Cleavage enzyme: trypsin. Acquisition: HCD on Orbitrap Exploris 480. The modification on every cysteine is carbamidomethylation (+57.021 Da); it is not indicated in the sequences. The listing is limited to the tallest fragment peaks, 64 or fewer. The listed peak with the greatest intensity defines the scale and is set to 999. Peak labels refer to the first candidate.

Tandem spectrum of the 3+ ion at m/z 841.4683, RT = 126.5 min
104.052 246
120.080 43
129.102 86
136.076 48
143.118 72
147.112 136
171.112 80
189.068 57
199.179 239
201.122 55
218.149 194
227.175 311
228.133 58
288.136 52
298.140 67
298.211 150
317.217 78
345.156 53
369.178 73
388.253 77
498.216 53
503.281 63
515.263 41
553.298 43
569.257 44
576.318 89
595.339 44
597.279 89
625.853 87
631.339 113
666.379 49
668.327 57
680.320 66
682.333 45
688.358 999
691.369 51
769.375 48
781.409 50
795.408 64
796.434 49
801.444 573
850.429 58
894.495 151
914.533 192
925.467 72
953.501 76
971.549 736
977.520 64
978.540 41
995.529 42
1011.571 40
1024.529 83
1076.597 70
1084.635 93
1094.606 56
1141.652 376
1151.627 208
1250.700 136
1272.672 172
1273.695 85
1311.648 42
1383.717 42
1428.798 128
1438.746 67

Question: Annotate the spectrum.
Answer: y1 147.11; y2 218.15; y3 317.22; y4 388.25; y5 503.28; y6 631.34; y7 688.36; y8 801.44; y9 914.53; y10 971.55; y11 1084.64; y12 1141.65; y15 1428.80; b2 227.18; b3 298.21; b6 595.34; b7 666.38; b9 894.50; b10 995.53; b11 1094.61; b12 1151.63; b13 1250.70; b15 1438.75; y1-H2O 129.10; y2-NH3 201.12; b10-H2O 977.52; b11-H2O 1076.60; a2 199.18; internal GL-CO 143.12; internal GL 171.11; internal MG 189.07; internal GLG 228.13; internal GVM 288.14; internal APE 298.14; internal GVMG 345.16; internal APEA 369.18; internal PEAAE 498.22; imm M 104.05

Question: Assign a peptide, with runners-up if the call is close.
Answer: LIAPEAAEVTVGVMGLGILGQDAVAK
Reliability: firm, 99%

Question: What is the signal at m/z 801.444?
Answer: The signal at m/z 801.444 corresponds to y8, namely the last 8 residues (LGQDAVAK), charge 1+.

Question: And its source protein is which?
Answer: 2-hydroxyacid dehydrogenase (RL0189, Q1MMX4, Rhizobium johnstonii), residues 132 to 157 (not unique: other genes encoding it, 11).